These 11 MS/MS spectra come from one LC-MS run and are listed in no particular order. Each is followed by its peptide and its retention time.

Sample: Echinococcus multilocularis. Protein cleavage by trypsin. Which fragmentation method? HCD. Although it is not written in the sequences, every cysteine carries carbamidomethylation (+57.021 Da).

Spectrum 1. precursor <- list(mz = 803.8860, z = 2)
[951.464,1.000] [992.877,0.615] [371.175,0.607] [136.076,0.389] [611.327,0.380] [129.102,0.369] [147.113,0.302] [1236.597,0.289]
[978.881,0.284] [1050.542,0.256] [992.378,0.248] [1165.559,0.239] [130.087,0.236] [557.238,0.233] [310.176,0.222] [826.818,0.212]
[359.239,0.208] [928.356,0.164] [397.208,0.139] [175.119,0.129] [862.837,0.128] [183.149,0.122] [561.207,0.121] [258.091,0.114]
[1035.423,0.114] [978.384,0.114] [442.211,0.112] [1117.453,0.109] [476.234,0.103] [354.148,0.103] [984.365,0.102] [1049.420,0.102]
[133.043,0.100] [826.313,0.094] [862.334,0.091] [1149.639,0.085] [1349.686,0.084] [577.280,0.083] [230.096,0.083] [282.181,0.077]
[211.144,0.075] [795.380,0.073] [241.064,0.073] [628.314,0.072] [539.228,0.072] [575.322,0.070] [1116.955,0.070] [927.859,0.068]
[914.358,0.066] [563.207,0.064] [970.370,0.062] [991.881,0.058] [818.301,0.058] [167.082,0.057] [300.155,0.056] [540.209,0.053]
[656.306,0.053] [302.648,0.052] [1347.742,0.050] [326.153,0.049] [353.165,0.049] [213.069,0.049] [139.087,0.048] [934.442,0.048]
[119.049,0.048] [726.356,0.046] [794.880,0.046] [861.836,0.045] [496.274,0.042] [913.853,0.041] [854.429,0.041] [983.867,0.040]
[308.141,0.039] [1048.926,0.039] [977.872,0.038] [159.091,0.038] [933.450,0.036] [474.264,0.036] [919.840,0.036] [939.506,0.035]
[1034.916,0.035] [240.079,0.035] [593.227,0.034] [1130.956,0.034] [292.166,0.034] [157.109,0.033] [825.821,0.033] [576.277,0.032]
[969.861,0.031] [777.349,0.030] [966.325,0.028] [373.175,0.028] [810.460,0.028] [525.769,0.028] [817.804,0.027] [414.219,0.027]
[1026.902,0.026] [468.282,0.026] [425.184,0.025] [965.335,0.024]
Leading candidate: CPIADVPQDHDALR (confidence 99%)
Peak annotations: 951.46 [y8], 371.18 [b3], 611.33 [y5], 1236.60 [y11], 1050.54 [y9], 1165.56 [y10], 557.24 [b5], 359.24 [y3], 397.21 [int PIAD], 175.12 [y1], 258.09 [b2], 442.21 [b4], 476.23 [y8(2+)], 133.04 [a1], 1349.69 [y12], 230.10 [a2], 282.18 [int PIA], 795.38 [prec-17(2+)], 628.31 [a6], 539.23 [b5-18], 300.16 [int IAD], 656.31 [b6], 353.17 [b3-18], 934.44 [y8-17], 726.36 [y6], 794.88 [prec-18(2+)], 496.27 [int PIADV], 933.45 [y8-18], 474.26 [y4], 240.08 [b2-18], 593.23 [int PQDHD], 157.11 [y1-18], 525.77 [y9(2+)], 414.22 [a4]
Probable second peptide in the scan: MKPTPIEVNVVSHR, charge 2, m/z 803.94; its peaks: 810.46 [y7], 939.51 [y8], 1149.64 [y10], 1347.74 [y12]
RT (min): 23.4

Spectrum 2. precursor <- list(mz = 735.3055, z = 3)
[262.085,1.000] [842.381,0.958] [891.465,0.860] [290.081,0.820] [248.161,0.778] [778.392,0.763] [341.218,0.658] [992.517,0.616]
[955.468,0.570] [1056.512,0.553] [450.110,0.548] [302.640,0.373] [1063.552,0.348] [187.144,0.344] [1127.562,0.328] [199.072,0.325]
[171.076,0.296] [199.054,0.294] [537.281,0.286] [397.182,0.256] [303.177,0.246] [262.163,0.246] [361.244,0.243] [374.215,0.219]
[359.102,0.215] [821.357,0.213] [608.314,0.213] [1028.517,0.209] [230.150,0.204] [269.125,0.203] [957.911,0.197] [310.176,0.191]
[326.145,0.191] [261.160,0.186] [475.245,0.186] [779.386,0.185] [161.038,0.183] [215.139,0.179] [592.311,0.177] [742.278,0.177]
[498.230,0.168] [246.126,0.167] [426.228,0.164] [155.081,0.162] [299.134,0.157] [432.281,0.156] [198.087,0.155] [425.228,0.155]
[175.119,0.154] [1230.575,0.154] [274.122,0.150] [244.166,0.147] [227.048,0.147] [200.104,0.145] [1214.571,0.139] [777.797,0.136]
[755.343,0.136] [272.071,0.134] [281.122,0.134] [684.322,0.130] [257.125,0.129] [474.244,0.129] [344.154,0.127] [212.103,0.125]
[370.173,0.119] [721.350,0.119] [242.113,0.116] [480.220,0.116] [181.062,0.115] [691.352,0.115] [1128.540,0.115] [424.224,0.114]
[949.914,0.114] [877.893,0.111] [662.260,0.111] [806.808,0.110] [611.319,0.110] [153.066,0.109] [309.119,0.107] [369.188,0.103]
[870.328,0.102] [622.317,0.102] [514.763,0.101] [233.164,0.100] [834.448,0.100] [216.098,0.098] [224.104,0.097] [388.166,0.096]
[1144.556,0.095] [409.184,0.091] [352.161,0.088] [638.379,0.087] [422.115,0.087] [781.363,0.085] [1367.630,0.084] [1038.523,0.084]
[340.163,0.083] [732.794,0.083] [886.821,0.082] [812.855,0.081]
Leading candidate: CECLNCHSDHGLECALTK (confidence 99%)
Peak annotations: 262.09 [a2], 891.47 [y8], 290.08 [b2], 248.16 [y2], 450.11 [b3], 361.24 [y3], 821.36 [y14(2+)], 1028.52 [y9], 230.15 [y2-18], 957.91 [y16(2+)], 592.31 [y5], 742.28 [b12(2+)], 432.28 [y4], 1230.58 [y11], 272.07 [b2-18], 684.32 [y12(2+)], 721.35 [y6], 877.89 [y15(2+)], 806.81 [b13(2+)], 514.76 [y9(2+)], 834.45 [y7], 388.17 [int CLN], 422.12 [a3], 1367.63 [y12], 886.82 [b14(2+)], 812.86 [y14-17(2+)]
Probable second peptide in the scan: AGAGSATLSM[Oxidation]AYAGAR, charge 2, m/z 735.85; its peaks: 175.12 [y1], 200.10 [b3], 257.13 [b4], 303.18 [y3], 344.15 [b5], 374.22 [y4], 537.28 [y5], 608.31 [y6], 842.38 [y8], 955.47 [y9], 1056.51 [y10]
RT (min): 22.5

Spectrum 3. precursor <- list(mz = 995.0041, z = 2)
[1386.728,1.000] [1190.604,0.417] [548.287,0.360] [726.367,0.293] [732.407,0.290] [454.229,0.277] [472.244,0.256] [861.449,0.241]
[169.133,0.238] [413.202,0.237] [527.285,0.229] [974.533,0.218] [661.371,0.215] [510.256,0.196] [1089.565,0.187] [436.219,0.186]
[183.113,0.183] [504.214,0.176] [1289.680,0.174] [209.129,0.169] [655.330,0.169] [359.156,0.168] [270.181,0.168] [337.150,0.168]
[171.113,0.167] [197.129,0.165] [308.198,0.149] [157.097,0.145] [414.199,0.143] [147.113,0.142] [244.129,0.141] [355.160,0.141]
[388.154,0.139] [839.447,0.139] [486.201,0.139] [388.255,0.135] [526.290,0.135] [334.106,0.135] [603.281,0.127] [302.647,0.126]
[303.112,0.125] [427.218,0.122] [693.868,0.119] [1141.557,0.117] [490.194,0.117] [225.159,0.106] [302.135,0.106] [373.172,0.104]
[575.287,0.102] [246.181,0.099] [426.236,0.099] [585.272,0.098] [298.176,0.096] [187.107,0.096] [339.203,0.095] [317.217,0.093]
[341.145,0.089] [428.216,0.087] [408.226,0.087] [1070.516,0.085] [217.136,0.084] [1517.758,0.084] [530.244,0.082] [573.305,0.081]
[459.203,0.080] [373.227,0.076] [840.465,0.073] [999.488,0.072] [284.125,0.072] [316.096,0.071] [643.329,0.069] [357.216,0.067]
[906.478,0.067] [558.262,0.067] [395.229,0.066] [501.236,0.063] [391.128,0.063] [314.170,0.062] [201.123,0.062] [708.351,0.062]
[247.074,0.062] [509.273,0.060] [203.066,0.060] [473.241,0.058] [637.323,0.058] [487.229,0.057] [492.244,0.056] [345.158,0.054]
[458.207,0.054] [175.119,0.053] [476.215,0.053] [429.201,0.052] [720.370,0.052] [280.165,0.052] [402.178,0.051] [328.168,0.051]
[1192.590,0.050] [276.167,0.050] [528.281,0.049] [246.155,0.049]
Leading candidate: LGVSDMPVTDLEALCAAVK (confidence 99%)
Peak annotations: 1386.73 [y13], 1190.60 [y11], 548.29 [y5], 732.41 [y7], 454.23 [b5-18], 472.24 [b5], 861.45 [y8], 413.20 [int PVTD], 974.53 [y9], 661.37 [y6], 1089.57 [y10], 1289.68 [y12], 655.33 [int PVTDLE], 359.16 [int GVSD], 270.18 [b3], 171.11 [b2], 147.11 [y1], 244.13 [int GVS], 388.26 [y4], 526.29 [int PVTDL], 334.11 [int SDM], 603.28 [b6], 303.11 [int CAA], 693.87 [y13(2+)], 302.14 [int VSD], 575.29 [a6], 246.18 [y2], 585.27 [b6-18], 298.18 [int PVT], 339.20 [b4-18], 317.22 [y3], 1517.76 [y14], 284.13 [int VSD-18], 316.10 [int SDM-18], 357.22 [b4], 314.17 [int LEA], 345.16 [int ALC], 429.20 [int DLEA], 280.17 [int PVT-18], 402.18 [int CAAV], 328.17 [int MPV]
RT (min): 45.2

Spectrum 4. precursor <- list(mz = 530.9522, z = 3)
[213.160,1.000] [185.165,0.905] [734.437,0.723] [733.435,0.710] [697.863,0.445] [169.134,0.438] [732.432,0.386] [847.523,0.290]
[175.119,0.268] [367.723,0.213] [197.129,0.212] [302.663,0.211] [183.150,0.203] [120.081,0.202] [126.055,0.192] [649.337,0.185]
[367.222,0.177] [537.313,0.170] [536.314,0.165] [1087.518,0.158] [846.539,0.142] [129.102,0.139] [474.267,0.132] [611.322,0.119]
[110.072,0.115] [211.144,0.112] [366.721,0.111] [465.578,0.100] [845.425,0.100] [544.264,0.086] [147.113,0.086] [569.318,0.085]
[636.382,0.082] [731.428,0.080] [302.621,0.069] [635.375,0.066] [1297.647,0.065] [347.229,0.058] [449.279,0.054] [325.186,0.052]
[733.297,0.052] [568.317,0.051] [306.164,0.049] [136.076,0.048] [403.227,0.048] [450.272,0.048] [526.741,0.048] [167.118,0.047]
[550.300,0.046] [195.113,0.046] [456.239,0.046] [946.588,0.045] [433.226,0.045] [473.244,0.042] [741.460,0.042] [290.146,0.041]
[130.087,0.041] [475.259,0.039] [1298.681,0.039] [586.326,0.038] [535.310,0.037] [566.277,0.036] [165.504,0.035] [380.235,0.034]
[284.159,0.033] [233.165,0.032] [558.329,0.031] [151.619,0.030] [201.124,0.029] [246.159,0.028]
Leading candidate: VPPPINQFSHALDR (confidence 99%)
Peak annotations: 697.86 [y12(2+)], 169.13 [a2], 175.12 [y1], 197.13 [b2], 120.08 [imm(F)], 649.34 [y11(2+)], 1087.52 [y9], 474.27 [y4], 611.32 [y5], 110.07 [imm(H)], 465.58 [y12(3+)], 845.43 [y7], 544.26 [y9(2+)], 1297.65 [y11], 325.19 [int PIN], 306.16 [y5(2+)], 403.23 [y3], 550.30 [int PPINQ], 433.23 [y11(3+)], 290.15 [y2]
RT (min): 31.4

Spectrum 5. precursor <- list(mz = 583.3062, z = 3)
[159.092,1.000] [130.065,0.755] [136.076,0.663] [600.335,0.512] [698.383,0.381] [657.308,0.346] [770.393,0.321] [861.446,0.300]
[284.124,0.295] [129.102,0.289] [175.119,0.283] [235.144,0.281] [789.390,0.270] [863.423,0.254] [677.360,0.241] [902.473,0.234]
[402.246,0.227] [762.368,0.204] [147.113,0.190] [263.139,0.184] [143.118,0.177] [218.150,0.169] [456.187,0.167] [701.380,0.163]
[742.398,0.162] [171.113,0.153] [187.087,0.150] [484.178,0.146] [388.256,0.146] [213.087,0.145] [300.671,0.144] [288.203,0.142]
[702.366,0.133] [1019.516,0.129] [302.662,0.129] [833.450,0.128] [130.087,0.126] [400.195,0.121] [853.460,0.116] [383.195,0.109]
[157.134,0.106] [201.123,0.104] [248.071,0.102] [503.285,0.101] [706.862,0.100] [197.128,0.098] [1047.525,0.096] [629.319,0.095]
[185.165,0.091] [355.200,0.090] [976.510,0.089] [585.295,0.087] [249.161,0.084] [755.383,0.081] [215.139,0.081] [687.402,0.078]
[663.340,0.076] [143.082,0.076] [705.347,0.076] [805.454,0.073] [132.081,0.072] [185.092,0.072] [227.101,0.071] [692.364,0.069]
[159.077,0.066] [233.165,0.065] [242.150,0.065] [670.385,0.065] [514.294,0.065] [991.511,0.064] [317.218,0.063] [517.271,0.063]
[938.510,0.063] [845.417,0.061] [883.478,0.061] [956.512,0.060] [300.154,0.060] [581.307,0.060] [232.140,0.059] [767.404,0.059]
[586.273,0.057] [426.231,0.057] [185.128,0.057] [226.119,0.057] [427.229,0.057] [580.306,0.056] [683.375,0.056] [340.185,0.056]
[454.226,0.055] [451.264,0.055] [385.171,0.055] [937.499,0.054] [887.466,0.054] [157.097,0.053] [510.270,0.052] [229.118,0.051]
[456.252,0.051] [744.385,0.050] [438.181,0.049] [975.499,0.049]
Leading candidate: LADRLEYWTPDAVAK (confidence 99%)
Peak annotations: 159.09 [imm(W)], 136.08 [imm(Y)], 600.34 [y6], 698.38 [b6], 861.45 [b7], 284.12 [int PDA], 129.10 [y1-18], 147.11 [y1], 218.15 [y2], 701.38 [y7], 388.26 [y4], 300.67 [y6(2+)], 833.45 [a7], 130.09 [y1-17], 383.20 [int PDAV], 157.13 [a2], 201.12 [y2-17], 503.29 [y5], 1047.53 [b8], 242.15 [int AVA], 670.39 [a6], 317.22 [y3], 300.15 [b3], 185.13 [b2], 683.38 [y7-18], 454.23 [int PDAVA], 385.17 [int TPDA], 887.47 [y8], 456.25 [b4]
RT (min): 32.3

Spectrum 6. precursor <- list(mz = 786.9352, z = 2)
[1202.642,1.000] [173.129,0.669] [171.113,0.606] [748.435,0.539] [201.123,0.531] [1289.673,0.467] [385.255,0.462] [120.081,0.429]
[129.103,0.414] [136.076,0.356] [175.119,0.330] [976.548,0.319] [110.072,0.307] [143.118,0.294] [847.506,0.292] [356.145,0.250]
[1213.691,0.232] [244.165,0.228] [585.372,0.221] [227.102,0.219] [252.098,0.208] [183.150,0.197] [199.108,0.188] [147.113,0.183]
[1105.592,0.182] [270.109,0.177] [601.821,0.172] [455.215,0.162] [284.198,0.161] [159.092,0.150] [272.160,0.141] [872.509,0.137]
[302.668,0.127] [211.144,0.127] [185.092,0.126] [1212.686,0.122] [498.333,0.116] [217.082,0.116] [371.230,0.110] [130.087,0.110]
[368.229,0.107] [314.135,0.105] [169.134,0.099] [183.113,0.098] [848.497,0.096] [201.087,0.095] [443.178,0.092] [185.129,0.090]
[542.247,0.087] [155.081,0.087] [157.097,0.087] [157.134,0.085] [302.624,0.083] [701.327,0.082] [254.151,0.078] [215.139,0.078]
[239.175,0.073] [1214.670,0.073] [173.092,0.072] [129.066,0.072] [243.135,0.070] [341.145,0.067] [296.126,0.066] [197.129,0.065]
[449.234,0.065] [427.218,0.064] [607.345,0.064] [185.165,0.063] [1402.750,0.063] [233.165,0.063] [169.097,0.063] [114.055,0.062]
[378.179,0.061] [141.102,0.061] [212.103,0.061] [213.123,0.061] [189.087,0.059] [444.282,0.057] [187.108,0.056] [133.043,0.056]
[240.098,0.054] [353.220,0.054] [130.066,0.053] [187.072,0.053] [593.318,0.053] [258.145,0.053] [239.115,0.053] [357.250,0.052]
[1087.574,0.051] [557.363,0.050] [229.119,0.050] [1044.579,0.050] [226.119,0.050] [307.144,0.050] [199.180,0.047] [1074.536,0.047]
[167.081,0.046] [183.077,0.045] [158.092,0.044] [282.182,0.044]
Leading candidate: VAISPEEVYSIPIR (confidence 99%)
Peak annotations: 1202.64 [y10], 171.11 [b2], 748.44 [y6], 1289.67 [y11], 385.26 [y3], 136.08 [imm(Y)], 175.12 [y1], 976.55 [y8], 143.12 [a2], 847.51 [y7], 356.15 [int PEE], 585.37 [y5], 1105.59 [y9], 601.82 [y10(2+)], 455.22 [int PEEV], 284.20 [b3], 272.16 [int AIS], 498.33 [y4], 371.23 [b4], 368.23 [y3-17], 314.14 [int SPE], 443.18 [int SPEE], 254.15 [int AIS-18], 296.13 [int SPE-18], 427.22 [int ISPE], 1402.75 [y12], 353.22 [b4-18], 593.32 [y10-17(2+)], 1087.57 [y9-18], 158.09 [y1-17]
RT (min): 37.9

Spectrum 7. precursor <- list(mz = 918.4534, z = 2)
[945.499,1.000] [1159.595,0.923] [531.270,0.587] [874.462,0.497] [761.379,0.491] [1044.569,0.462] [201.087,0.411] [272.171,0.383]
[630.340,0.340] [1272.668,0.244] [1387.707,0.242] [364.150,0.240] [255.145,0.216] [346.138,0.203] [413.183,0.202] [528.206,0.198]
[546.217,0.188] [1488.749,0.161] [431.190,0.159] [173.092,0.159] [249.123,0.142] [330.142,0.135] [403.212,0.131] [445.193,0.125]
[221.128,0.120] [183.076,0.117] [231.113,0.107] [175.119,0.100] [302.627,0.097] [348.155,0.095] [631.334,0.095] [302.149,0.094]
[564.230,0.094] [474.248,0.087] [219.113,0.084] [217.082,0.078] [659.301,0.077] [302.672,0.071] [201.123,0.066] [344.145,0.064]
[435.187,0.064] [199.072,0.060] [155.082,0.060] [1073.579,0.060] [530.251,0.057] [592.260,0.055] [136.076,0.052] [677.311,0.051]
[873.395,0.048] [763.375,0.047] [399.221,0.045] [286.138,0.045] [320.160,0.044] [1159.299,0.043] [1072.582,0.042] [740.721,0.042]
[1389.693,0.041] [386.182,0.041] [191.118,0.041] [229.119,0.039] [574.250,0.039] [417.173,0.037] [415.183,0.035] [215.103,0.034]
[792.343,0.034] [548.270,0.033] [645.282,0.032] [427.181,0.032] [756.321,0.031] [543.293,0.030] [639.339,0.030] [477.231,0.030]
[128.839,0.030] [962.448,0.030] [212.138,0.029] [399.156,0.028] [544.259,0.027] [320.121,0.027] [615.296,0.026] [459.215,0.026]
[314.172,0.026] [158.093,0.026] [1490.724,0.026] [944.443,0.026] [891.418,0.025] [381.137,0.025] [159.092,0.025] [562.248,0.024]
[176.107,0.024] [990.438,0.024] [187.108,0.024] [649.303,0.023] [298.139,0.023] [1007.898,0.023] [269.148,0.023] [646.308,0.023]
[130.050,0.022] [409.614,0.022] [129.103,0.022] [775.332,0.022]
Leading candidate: EAFTDIDVALMVGAMPR (confidence 99%)
Peak annotations: 945.50 [y9], 1159.60 [y11], 531.27 [y5], 874.46 [y8], 761.38 [y7], 1044.57 [y10], 201.09 [b2], 272.17 [y2], 630.34 [y6], 1272.67 [y12], 1387.71 [y13], 364.15 [int FTD], 255.15 [y2-17], 346.14 [int FTD-18], 546.22 [b5-18], 1488.75 [y14], 431.19 [b4-18], 173.09 [a2], 249.12 [int FT], 330.14 [b3-18], 403.21 [y3], 445.19 [int TDID], 221.13 [int FT-28], 183.08 [b2-18], 231.11 [int FT-18], 175.12 [y1], 348.16 [b3], 564.23 [b5], 474.25 [y4], 219.11 [int AF], 217.08 [int TD], 659.30 [b6-18], 201.12 [int DI-28], 344.15 [int DID], 435.19 [int AFTD], 199.07 [int TD-18], 677.31 [b6], 873.40 [b8-18], 399.22 [int IDVA], 286.14 [int DVA], 320.16 [a3], 386.18 [y3-17], 191.12 [int AF-28], 229.12 [int DI], 215.10 [int DV], 792.34 [b7], 477.23 [int FTDI], 962.45 [b9], 158.09 [y1-17], 944.44 [b9-18], 187.11 [int DV-28]
RT (min): 47.8

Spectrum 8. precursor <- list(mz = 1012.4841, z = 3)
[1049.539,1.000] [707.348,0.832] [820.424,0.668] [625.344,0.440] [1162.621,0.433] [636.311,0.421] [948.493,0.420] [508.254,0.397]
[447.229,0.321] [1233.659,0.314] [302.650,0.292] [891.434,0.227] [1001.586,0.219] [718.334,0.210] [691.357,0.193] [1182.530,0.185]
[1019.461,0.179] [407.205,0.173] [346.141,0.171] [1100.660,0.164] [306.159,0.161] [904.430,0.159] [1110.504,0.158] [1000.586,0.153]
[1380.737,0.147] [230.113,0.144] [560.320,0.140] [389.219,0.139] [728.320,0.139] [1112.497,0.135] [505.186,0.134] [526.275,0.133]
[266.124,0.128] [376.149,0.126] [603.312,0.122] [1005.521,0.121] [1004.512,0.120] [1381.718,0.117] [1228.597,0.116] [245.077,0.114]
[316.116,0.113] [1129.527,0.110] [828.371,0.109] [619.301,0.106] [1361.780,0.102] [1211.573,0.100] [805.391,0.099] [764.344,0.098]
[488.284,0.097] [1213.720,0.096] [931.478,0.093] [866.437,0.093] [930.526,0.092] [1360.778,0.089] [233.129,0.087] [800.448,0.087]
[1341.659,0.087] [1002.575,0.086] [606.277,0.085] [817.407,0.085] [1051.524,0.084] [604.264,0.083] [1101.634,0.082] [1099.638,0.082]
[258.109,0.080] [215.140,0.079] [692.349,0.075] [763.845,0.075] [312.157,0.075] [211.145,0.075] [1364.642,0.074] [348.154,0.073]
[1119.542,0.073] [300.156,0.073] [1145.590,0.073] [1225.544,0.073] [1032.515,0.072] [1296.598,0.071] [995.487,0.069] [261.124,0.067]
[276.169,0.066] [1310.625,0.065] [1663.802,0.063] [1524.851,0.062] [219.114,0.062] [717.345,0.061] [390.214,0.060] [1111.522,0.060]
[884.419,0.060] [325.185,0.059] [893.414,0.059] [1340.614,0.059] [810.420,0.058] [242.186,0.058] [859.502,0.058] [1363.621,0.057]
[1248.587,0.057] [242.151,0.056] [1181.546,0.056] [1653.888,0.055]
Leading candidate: VMDPYKASYGVEDAEFAITQLAQTTMR (confidence 99%)
Peak annotations: 1049.54 [y9], 707.35 [y6], 820.42 [y7], 1162.62 [y10], 636.31 [y5], 948.49 [y8], 508.25 [y4], 1233.66 [y11], 407.21 [y3], 346.14 [b3], 306.16 [y2], 904.43 [y16-17(2+)], 1380.74 [y12], 230.11 [int TQ], 389.22 [int PYK], 728.32 [b13(2+)], 1112.50 [b10], 376.15 [int DPY], 245.08 [int ED], 828.37 [b15(2+)], 1211.57 [b11], 805.39 [b7], 764.34 [b14(2+) 13C], 931.48 [y8-17], 233.13 [int PY-28], 215.14 [int IT], 763.85 [b14(2+)], 348.15 [int AEF], 1145.59 [y10-17], 1032.52 [y9-17], 261.12 [int PY], 219.11 [int FA], 1340.61 [b12], 242.15 [int QL]
RT (min): 48.5

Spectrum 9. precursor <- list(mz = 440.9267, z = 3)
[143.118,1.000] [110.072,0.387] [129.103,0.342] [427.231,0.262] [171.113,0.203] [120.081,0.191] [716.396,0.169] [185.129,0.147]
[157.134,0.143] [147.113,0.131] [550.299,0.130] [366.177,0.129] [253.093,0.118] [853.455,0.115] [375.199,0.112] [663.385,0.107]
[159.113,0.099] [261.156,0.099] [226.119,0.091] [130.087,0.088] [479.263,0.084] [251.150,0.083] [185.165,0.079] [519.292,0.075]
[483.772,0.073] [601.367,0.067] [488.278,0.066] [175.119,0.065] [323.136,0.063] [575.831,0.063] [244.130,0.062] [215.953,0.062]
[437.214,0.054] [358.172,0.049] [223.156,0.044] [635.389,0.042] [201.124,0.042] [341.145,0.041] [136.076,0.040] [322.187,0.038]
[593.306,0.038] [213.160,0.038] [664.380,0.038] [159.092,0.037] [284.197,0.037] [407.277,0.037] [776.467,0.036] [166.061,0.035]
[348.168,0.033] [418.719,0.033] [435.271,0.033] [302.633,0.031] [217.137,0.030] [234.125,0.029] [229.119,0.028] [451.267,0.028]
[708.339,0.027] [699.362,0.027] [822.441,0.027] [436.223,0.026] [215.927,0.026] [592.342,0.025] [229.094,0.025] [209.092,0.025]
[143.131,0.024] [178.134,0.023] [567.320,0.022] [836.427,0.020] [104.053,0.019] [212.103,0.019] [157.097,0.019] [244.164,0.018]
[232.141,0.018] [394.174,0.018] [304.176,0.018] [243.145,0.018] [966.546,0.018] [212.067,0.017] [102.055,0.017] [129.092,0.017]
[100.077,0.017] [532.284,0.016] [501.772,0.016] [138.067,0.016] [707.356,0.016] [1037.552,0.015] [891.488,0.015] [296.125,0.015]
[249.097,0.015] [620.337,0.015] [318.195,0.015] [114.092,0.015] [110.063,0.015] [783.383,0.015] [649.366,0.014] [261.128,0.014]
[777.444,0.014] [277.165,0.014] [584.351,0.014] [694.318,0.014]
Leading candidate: AVLALHDLINNK (confidence 99%)
Peak annotations: 143.12 [a2], 110.07 [imm(H)], 129.10 [y1-18], 427.23 [y7(2+)], 171.11 [b2], 716.40 [y6], 185.13 [int LA], 157.13 [int LA-28], 147.11 [y1], 366.18 [int LHD], 253.09 [int HD], 853.46 [y7], 375.20 [y3], 261.16 [y2], 130.09 [y1-17], 479.26 [int LHDL], 251.15 [int LH], 185.17 [int VL-28], 519.29 [y9(2+)], 483.77 [y8(2+)], 601.37 [y5], 488.28 [y4], 575.83 [y10(2+)], 244.13 [y2-17], 437.21 [int ALHD], 358.17 [y3-17], 223.16 [int LH-28], 201.12 [int DL-28], 322.19 [int ALH], 213.16 [int VL], 284.20 [b3], 418.72 [y7-17(2+)], 435.27 [int LALH], 229.12 [int DL], 699.36 [y6-17], 229.09 [int NN], 567.32 [y10-17(2+)], 836.43 [y7-17], 243.15 [y2-18], 966.55 [y8]
RT (min): 31.0

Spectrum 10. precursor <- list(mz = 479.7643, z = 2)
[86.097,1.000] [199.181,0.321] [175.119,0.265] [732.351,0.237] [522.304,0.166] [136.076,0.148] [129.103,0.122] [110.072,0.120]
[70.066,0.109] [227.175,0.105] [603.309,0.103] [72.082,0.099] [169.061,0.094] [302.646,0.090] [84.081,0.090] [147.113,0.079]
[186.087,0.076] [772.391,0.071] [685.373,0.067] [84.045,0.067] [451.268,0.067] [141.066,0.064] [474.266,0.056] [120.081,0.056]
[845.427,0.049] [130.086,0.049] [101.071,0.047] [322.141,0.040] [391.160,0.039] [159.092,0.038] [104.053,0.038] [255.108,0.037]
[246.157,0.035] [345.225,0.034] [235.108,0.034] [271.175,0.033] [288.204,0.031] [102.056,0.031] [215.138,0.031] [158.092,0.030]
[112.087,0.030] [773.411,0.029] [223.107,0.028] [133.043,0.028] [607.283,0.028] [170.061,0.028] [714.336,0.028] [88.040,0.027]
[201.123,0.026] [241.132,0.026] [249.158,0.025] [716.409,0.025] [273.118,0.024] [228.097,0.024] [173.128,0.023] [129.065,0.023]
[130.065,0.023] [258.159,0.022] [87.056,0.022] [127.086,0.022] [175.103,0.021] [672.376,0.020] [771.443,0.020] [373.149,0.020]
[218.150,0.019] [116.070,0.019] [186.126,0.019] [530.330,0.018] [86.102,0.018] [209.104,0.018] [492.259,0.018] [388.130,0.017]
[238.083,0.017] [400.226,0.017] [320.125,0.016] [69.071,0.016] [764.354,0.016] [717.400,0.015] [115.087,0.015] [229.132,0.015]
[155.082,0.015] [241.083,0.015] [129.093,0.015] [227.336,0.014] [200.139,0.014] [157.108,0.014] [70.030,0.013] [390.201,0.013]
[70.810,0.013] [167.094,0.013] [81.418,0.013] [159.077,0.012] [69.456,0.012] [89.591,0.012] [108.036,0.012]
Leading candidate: LLEEEVAR (confidence 99%)
Peak annotations: 86.10 [imm(L/I)], 199.18 [a2], 175.12 [y1], 732.35 [y6], 227.18 [b2], 603.31 [y5], 72.08 [imm(V)], 84.05 [imm(E-18)], 474.27 [y4], 246.16 [y2], 345.23 [y3], 102.06 [imm(E)], 158.09 [y1-17], 112.09 [imm(R-17)], 714.34 [y6-18], 229.13 [y2-17], 157.11 [y1-18]
RT (min): 20.6

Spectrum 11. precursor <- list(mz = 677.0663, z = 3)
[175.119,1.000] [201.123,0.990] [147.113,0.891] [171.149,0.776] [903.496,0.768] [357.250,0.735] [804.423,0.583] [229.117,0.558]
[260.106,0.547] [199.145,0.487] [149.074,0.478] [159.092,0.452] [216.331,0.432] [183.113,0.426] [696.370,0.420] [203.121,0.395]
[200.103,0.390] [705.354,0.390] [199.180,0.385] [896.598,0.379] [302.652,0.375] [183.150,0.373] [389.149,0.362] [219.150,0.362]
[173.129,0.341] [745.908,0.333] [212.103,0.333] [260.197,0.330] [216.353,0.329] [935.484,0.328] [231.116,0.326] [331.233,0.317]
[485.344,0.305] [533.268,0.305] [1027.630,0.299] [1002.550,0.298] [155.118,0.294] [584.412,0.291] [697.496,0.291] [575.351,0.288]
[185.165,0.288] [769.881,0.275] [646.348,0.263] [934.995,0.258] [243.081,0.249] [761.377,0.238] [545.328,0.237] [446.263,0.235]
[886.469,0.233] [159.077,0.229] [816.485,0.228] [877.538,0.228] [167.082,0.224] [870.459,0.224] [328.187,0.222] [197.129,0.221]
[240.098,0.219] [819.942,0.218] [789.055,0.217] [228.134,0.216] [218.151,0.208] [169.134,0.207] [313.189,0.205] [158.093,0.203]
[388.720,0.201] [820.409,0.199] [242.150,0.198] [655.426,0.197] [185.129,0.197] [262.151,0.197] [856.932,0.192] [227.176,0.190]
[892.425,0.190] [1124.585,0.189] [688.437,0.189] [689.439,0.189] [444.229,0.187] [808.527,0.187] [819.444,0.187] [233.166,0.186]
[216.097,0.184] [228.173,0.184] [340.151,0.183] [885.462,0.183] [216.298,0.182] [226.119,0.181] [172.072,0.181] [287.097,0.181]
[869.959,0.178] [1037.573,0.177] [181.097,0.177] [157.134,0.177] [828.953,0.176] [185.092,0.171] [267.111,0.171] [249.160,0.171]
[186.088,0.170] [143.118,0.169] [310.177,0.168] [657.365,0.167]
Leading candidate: VTDKNFVVVMAQIVKPLK (confidence 99%)
Peak annotations: 201.12 [b2], 147.11 [y1], 903.50 [b8], 357.25 [y3], 804.42 [b7], 183.11 [b2-18], 705.35 [b6], 896.60 [y8], 173.13 [a2], 260.20 [y2], 485.34 [y4], 1027.63 [y9], 584.41 [y5], 697.50 [y6], 886.47 [b8-17], 313.19 [int AQI], 444.23 [int MAQI], 808.53 [y7-17]
RT (min): 41.3